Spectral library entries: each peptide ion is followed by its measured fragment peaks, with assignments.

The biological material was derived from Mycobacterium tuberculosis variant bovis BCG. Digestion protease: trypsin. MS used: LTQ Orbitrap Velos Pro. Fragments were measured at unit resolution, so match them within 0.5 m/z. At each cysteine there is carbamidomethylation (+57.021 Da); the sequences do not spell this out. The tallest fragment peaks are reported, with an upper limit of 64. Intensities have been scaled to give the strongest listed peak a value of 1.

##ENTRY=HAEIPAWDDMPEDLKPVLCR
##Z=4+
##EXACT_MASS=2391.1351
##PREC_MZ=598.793
|m/z (Th)|int|assignment|
|-----|-----|-----|
|187.0|0.025||
|274.7|0.048||
|285.1|0.029||
|302.1|0.047||
|338.2|0.025|b3|
|355.3|0.026||
|403.4|0.155|b7^2|
|409.9|0.061||
|443.4|0.034||
|451.2|0.276|b4|
|452.3|0.064|b4 isotope|
|453.4|0.030||
|460.6|0.025||
|470.3|0.081||
|511.5|0.029||
|518.5|0.062||
|530.2|0.037||
|537.1|0.040||
|548.3|0.026|b5|
|569.6|0.099||
|570.6|0.026||
|576.4|0.057||
|577.5|0.029||
|578.8|0.064||
|580.4|0.065||
|581.4|0.053||
|582.6|0.036||
|583.9|0.205|b10^2 or b15^3|
|585.2|0.081||
|586.4|0.535||
|587.0|0.091||
|588.1|0.041||
|589.4|0.048||
|590.2|0.058||
|614.0|0.919|y10^2|
|614.9|0.097||
|619.3|0.603|b6|
|620.3|0.160|b6 isotope|
|644.5|0.102|y5|
|645.6|0.093||
|646.5|0.044||
|648.2|0.094|y16^3|
|649.0|0.035||
|679.5|0.221|y11^2|
|680.4|0.048||
|688.4|0.051||
|721.0|0.049||
|726.8|0.028||
|727.5|0.037||
|737.0|0.755|y12^2|
|737.9|0.140||
|745.6|0.025||
|766.1|0.042||
|785.6|0.077||
|794.6|1.000|y13^2|
|795.4|0.174||
|805.4|0.040|b7|
|875.1|0.047|b15^2|
|878.7|0.070||
|887.6|0.147|y14^2|
|888.5|0.064||
|923.2|0.032||
|1035.4|0.113|b9|
|1036.4|0.047|b9 isotope|
Probability correct: 0.99

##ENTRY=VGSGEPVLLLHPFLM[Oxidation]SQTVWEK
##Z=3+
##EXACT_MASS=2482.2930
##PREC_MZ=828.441
|m/z (Th)|int|assignment|
|-----|-----|-----|
|385.2|0.010||
|394.2|0.014||
|402.3|0.012||
|412.2|0.043|b5-H2O|
|430.1|0.036|b5|
|454.2|0.011||
|462.2|0.011||
|528.4|0.012||
|617.4|0.017||
|685.7|0.117|y17^3|
|686.6|0.013||
|691.5|0.056|y11^2|
|696.7|0.011||
|697.5|0.011||
|751.1|0.011||
|759.8|0.024|y12^2|
|760.5|0.015||
|770.6|0.084|y20-H2O^3|
|771.2|0.043||
|772.4|0.011||
|776.3|0.013||
|784.3|0.011||
|789.4|0.012||
|794.1|0.012||
|795.7|0.015||
|801.2|0.042||
|802.0|0.013||
|807.4|0.021|y13-H2O^2|
|810.6|0.019||
|811.5|0.029||
|812.6|0.031||
|816.5|0.068|y13^2|
|817.3|0.016||
|819.3|0.018||
|860.6|0.014||
|873.1|0.041|y14^2|
|929.7|0.066|y15^2|
|930.6|0.014||
|953.7|0.030||
|979.2|0.020|y16^2|
|995.9|0.048||
|1018.8|0.010||
|1019.6|0.010||
|1027.8|1.000|y17^2|
|1028.6|0.270||
|1040.7|0.025||
|1092.4|0.039|y18^2|
|1093.2|0.010||
|1102.7|0.011||
|1120.8|0.085|y19^2|
|1121.7|0.018||
|1127.7|0.012||
|1164.3|0.074|y20^2|
|1165.1|0.025||
|1192.8|0.087|y21^2|
|1193.7|0.033||
|1203.7|0.025||
|1274.8|0.012||
|1381.7|0.020|y11|
|1382.8|0.013|y11 isotope|
|1387.8|0.013||
Probability correct: 0.98

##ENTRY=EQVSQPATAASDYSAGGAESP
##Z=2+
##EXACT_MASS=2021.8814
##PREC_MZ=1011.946
|m/z (Th)|int|assignment|
|-----|-----|-----|
|339.2|0.076|b3-H2O|
|517.2|0.077|y6|
|554.4|0.186|b5-H2O|
|572.2|0.370|b5|
|675.1|0.130||
|722.4|0.089|b7-H2O|
|740.5|0.108|b7|
|823.4|0.085|b8-H2O|
|837.5|0.125||
|838.4|0.307|y9|
|841.3|0.260|b8|
|846.6|0.091||
|852.9|0.129||
|892.5|0.081||
|894.5|0.169|b9-H2O|
|907.4|0.078||
|912.4|0.401|b9|
|921.4|0.129||
|925.4|0.156||
|936.4|0.130||
|945.4|0.530||
|953.5|0.140|y10|
|954.4|0.762||
|965.4|0.135|b10-H2O|
|978.3|0.095||
|983.4|0.688|b10|
|993.8|0.426||
|994.5|0.147||
|996.2|0.168||
|998.8|0.091||
|1040.3|0.394|y11|
|1052.6|0.077|b11-H2O|
|1067.5|0.176||
|1070.5|0.187|b11|
|1093.5|0.118|y12-H2O|
|1102.7|0.266||
|1103.5|0.172||
|1111.5|0.554|y12|
|1112.5|0.088|y12 isotope|
|1131.6|0.106||
|1168.6|0.077|b12-NH3|
|1182.5|0.260|y13|
|1185.6|0.223|b12|
|1249.6|0.109||
|1283.5|0.238|y14|
|1284.5|0.075|y14 isotope|
|1318.5|0.103||
|1330.7|0.075|b13-H2O|
|1336.5|0.326||
|1348.5|0.446|b13|
|1433.6|0.413||
|1434.8|0.071||
|1435.6|0.223|b14|
|1451.6|1.000|y16|
|1488.8|0.102||
|1506.7|0.563|b15|
|1551.8|0.090||
|1563.6|0.136|b16|
|1579.7|0.101|y17|
|1648.6|0.077|y18-H2O|
|1666.8|0.393|y18|
|1691.7|0.111|b18|
|1802.8|0.076|b19-H2O|
|1820.8|0.766|b19|
Probability correct: 0.99